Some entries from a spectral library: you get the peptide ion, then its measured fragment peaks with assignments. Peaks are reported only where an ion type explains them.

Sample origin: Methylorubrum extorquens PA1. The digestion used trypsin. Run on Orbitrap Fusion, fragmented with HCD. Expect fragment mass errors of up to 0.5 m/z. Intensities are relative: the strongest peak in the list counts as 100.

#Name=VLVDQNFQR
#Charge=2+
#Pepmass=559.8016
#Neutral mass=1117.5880
157.2:14 [y1-H2O]
175.0:26 [y1]
185.1:100 [a2]
213.1:99 [b2]
312.3:16 [b3]
550.7:15 [precursor-H2O 2+]
564.2:25 [y4]
692.4:39 [y5]
693.6:10 [y5 isotope]
807.4:74 [y6]
808.5:34 [y6 isotope]
906.6:80 [y7]
907.5:12 [y7 isotope]
Posterior probability: 0.99

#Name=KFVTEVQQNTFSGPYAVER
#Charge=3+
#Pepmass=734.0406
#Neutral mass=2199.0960
120.2:43 [Imm-F]
136.3:28 [Imm-Y]
175.1:18 [y1]
403.1:24 [y3]
474.2:44 [y4]
476.2:27 [b4]
538.0:18 [b9 2+]
579.7:50 [b10-H2O 2+]
588.5:45 [b10 2+]
605.3:51 [b5]
620.8:18 [y11 2+]
637.4:15 [y5]
704.4:27 [b6]
716.5:14 [y6-H2O]
773.5:18 [y7-H2O or b14-H2O 2+]
791.5:60 [y7]
792.4:30 [y7 isotope]
878.5:100 [y8]
879.6:67 [y8 isotope]
899.6:15 [b16 2+]
1025.6:44 [y9]
1026.7:14 [y9 isotope]
Posterior probability: 0.99

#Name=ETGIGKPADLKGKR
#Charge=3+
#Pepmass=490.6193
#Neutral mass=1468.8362
175.1:34 [y1]
301.2:49 [y5 2+]
303.1:65 [y2]
360.3:35 [y3]
442.7:28 [y8 2+]
484.8:100 [precursor-H2O 3+]
507.1:9 [y9 2+]
535.4:39 [y10 2+]
754.5:12 [b8]
869.5:10 [b9]
884.5:12 [y8]
Posterior probability: 0.95